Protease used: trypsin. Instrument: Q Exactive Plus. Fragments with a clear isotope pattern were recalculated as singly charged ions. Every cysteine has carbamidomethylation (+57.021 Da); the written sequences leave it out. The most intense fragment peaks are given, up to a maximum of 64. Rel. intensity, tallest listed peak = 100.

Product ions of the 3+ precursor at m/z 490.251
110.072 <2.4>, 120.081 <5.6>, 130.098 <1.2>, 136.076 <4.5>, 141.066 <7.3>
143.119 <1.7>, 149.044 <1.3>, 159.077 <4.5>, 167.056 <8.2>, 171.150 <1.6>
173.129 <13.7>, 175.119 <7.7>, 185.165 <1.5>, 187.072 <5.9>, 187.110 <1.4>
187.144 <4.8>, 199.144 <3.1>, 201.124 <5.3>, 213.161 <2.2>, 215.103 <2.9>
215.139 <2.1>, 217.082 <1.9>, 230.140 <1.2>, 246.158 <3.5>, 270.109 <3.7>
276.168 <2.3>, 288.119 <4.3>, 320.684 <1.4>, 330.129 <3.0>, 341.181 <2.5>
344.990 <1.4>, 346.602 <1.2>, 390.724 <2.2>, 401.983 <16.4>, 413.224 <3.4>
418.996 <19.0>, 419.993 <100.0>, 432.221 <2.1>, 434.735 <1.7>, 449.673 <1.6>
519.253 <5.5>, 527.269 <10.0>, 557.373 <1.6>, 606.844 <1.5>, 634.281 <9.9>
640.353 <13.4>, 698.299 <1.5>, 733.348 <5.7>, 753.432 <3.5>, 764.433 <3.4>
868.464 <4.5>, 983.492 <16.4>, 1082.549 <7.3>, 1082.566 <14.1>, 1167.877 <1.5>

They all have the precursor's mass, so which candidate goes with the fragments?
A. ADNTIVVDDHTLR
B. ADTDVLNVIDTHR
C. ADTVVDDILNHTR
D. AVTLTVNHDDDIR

C, peptide ADTVVDDILNHTR. b and y ions matched to peaks: 2 for A, 4 for B, 13 for C and 1 for D.

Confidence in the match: high
Peak identities: 110.072 = H immonium, 159.077 = a2, 175.119 = y1, 187.072 = b2, 270.109 = b3-18, 276.168 = y2, 288.119 = b3, 320.684 = y5^2, 330.129 = int VDD, 413.224 = y3, 434.735 = y7^2, 527.269 = y4, 640.353 = y5, 698.299 = b7-18, 753.432 = y6, 868.464 = y7, 983.492 = y8, 1082.566 = y9